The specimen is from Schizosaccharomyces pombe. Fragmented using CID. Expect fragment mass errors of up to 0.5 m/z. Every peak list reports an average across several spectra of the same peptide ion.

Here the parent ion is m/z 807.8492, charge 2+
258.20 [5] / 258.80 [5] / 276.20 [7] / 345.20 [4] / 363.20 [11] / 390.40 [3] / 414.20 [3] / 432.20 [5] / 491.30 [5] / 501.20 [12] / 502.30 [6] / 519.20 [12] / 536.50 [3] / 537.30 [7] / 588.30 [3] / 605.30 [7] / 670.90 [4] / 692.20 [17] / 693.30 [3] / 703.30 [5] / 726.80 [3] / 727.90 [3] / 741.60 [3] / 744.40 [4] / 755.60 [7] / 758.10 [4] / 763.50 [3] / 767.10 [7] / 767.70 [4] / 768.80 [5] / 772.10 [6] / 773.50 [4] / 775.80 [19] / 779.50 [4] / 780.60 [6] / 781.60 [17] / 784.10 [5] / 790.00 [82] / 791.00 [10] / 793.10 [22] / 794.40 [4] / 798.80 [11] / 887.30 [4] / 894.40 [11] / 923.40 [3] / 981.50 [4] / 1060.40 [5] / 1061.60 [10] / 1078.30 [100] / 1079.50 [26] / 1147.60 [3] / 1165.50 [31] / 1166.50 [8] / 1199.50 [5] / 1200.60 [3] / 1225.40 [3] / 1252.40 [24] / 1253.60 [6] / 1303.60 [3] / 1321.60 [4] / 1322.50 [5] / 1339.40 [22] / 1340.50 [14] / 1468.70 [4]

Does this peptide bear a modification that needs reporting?
Yes. Modification(s): oxidation on M1.

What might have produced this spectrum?
1) M(ox)QSSSPSTTSNTNEK [99%]

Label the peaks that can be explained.
345.20 -> b(3)-H2O, 363.20 -> b(3), 432.20 -> b(4)-H2O, 519.20 -> b(5)-H2O, 537.30 -> b(5), 588.30 -> y(5)-NH3, 605.30 -> y(5), 692.20 -> y(6), 703.30 -> b(7)-H2O, 793.10 -> y(7), 794.40 -> a(8), 798.80 -> precursor-H2O^2+, 894.40 -> y(8), 923.40 -> b(9), 981.50 -> y(9), 1060.40 -> y(10)-H2O, 1078.30 -> y(10), 1079.50 -> y(10) isotope, 1147.60 -> y(11)-H2O, 1165.50 -> y(11), 1166.50 -> y(11) isotope, 1225.40 -> b(12), 1252.40 -> y(12), 1253.60 -> y(12) isotope, 1339.40 -> b(13) or y(13), 1468.70 -> b(14)

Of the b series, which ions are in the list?
b3, b5, b9, b12 and b14.